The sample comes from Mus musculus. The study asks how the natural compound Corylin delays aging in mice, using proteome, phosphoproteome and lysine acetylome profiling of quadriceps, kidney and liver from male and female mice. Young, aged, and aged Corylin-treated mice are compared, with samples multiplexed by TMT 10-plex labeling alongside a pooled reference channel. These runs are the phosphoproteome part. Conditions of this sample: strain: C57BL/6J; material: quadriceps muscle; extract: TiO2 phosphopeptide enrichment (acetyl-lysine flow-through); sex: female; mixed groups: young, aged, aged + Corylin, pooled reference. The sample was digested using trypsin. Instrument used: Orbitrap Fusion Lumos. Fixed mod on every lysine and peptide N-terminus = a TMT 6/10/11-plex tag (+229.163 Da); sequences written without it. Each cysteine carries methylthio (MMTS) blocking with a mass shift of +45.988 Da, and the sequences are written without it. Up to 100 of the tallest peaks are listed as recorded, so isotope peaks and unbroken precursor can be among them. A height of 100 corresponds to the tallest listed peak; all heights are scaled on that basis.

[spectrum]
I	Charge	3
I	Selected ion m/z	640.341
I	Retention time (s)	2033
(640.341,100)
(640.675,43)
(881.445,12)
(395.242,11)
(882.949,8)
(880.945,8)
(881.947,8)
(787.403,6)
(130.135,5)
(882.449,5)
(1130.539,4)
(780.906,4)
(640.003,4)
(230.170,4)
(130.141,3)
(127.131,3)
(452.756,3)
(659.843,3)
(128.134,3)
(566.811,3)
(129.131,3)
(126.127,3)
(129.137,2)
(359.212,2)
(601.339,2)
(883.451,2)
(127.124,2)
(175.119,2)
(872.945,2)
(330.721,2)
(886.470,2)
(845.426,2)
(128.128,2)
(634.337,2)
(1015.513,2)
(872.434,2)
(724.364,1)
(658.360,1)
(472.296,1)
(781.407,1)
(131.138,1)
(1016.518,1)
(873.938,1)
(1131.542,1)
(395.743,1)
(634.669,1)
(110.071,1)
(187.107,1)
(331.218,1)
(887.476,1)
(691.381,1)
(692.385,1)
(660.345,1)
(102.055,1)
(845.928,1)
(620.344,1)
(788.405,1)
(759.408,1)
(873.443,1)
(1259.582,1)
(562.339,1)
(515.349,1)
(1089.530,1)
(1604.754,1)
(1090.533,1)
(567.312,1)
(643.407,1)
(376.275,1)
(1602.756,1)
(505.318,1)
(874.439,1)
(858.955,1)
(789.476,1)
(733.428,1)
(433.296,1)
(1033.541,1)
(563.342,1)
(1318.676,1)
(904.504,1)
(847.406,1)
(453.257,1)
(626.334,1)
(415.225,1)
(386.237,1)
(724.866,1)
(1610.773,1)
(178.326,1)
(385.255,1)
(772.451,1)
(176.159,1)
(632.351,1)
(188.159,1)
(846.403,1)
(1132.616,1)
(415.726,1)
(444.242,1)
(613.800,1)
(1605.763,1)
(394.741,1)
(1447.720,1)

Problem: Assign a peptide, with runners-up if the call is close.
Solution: ELEGEVEN(deam)EQKR
Match confidence: high, 99%
Also possible: none

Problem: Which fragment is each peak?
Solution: [(102.055, "E immonium"), (126.127, "reporter ion"), (127.124, "reporter ion"), (127.131, "reporter ion"), (128.128, "reporter ion"), (128.134, "reporter ion"), (129.131, "reporter ion"), (129.137, "reporter ion"), (130.135, "reporter ion"), (130.141, "reporter ion"), (131.138, "reporter ion"), (175.119, "y1"), (230.170, "intact tag"), (330.721, "y3++"), (331.218, "a1"), (359.212, "b1"), (386.237, "y4-H2O++"), (395.242, "y4++"), (395.743, "y4++ iso1"), (444.242, "y5-NH3++"), (452.756, "y5++"), (453.257, "y5++ iso1"), (472.296, "b2"), (515.349, "y2-NH3"), (566.811, "y7++"), (567.312, "y7++ iso1"), (601.339, "b3"), (634.337, "parent-H2O+++"), (634.669, "parent-H2O+++ iso1"), (640.341, "parent+++"), (640.675, "parent+++ iso1"), (643.407, "y3-NH3"), (658.360, "b4"), (659.843, "y9++"), (660.345, "y9++ iso1"), (724.364, "y10++"), (724.866, "y10++ iso1"), (759.408, "a5"), (772.451, "y4-NH3"), (780.906, "y11++"), (781.407, "y11++ iso1"), (787.403, "b5"), (788.405, "b5 iso1"), (789.476, "y4"), (886.470, "b6"), (887.476, "b6 iso1"), (904.504, "y5"), (1015.513, "b7"), (1016.518, "b7 iso1"), (1033.541, "y6"), (1130.539, "b8"), (1131.542, "b8 iso1"), (1132.616, "y7"), (1259.582, "b9"), (1318.676, "y9"), (1447.720, "y10")]

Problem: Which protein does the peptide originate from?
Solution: Myosin-1 (Myh1, Q5SX40), residues 1828 to 1839; number of other genes with the same peptide: 1.

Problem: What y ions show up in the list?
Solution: y1, y3, y4, y5, y6, y7, y9, y10 and y11.